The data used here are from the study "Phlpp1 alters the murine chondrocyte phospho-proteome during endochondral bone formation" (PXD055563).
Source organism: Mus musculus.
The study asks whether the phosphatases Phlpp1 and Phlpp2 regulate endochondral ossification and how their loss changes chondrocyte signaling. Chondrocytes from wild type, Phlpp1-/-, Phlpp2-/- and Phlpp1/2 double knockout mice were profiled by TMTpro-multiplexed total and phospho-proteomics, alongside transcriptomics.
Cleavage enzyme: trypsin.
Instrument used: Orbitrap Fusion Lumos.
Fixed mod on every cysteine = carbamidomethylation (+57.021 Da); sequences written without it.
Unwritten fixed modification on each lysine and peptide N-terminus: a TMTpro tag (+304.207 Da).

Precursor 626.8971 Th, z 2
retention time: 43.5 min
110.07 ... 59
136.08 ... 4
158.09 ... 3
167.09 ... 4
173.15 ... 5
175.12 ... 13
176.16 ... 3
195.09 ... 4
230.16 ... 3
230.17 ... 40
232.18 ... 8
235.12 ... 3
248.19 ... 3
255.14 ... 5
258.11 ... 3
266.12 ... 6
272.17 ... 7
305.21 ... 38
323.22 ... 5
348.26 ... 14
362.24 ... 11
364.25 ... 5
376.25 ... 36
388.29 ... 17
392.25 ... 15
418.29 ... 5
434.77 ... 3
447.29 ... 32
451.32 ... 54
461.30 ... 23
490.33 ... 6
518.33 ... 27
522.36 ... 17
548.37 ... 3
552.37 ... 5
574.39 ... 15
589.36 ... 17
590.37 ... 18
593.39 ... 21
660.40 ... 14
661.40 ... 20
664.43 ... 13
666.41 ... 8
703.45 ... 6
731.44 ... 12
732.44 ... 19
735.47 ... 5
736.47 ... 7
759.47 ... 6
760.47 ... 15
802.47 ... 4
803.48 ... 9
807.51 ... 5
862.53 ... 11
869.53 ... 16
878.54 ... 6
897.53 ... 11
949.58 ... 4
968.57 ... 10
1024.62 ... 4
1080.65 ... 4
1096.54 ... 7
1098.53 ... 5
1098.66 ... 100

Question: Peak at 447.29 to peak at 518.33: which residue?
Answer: Observed difference: 71.04. Matching residue: alanine (A). Residue mass: 71.04.

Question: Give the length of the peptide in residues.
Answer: Length: 8 residues.

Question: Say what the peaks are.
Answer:
- 451.32: y1 +K
- 522.36: y2 +A
- 593.39: y3 +A
- 664.43: y4 +A
- 735.47: y5 +A
- 376.25: b1 +A
- 447.29: b2 +A
- 518.33: b3 +A
- 589.36: b4 +A
- 660.40: b5 +A
- 731.44: b6 +A
- 802.47: b7 +A
- 348.26: a1
- 490.33: a3
- 305.21: intact tag

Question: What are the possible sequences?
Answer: AAAAAAAK
ID confidence: 99%

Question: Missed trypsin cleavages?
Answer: There are none.